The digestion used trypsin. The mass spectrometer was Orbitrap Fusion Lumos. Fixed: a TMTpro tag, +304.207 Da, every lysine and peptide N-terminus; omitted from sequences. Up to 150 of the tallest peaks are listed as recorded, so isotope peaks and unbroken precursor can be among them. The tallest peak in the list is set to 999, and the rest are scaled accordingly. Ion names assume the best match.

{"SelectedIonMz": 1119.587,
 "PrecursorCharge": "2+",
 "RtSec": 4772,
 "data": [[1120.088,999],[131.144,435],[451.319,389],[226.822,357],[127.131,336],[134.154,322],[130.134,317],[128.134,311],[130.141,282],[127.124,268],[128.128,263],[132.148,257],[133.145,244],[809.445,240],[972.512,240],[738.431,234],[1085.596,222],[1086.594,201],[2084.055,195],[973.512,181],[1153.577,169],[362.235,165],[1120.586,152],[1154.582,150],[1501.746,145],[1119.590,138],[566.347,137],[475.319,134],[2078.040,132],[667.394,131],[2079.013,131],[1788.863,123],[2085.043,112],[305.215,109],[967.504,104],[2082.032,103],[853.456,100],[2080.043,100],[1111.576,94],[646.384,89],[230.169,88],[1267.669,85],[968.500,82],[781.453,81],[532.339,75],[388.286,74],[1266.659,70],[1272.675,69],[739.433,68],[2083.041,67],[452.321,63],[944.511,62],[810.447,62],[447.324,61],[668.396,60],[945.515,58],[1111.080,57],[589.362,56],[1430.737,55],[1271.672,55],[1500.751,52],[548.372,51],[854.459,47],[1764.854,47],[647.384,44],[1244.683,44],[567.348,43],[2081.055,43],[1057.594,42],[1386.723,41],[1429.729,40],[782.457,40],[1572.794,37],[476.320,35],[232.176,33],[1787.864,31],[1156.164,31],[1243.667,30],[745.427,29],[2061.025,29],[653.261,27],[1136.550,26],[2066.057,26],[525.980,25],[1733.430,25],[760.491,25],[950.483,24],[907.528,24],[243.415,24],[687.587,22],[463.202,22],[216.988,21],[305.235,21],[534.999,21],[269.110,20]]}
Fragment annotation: 451.319 y1, 566.347 y2, 667.394 y3, 738.431 y4, 853.456 y5, 967.504 y6, 1153.577 y7, 1266.659 y8, 1429.729 y9, 362.235 b1, 475.319 b2, 532.339 b3, 589.362 b4, 646.384 b5, 809.445 b6, 972.512 b7, 1085.596 b8, 1271.672 b9, 1500.751 b11, 1787.864 b14, 950.483 y6-NH3, 1136.550 y7-NH3, 447.324 a2, 781.453 a6, 944.511 a7, 1057.594 a8, 1111.080 precursor-NH3++, 1119.590 precursor++, 305.215 tag ion, 127.124 reporter ion, 127.131 reporter ion, 128.128 reporter ion, 128.134 reporter ion, 130.134 reporter ion, 130.141 reporter ion, 131.144 reporter ion, 132.148 reporter ion, 133.145 reporter ion, 134.154 reporter ion, 452.321 y1 M+1, 476.320 b2 M+1, 567.348 y2 M+1, 647.384 b5 M+1, 668.396 y3 M+1, 739.433 y4 M+1, 782.457 a6 M+1, 810.447 b6 M+1, 854.459 y5 M+1, 945.515 a7 M+1, 968.500 y6 M+1, 973.512 b7 M+1, 1086.594 b8 M+1, 1111.576 precursor-NH3++ M+1, 1154.582 y7 M+1, 1267.669 y8 M+1, 1272.675 b9 M+1, 1430.737 y9 M+1
ID: GLGGGYYLWNDATDK
Match confidence: very strong
Modifications: only the fixed ones
Chemical formula: C90[13C]14H154N20[15N]4O30
Monoisotopic mass: 2237.1614 Da
Matched intensity: 69%
Measured neutral mass: 2237.159 Da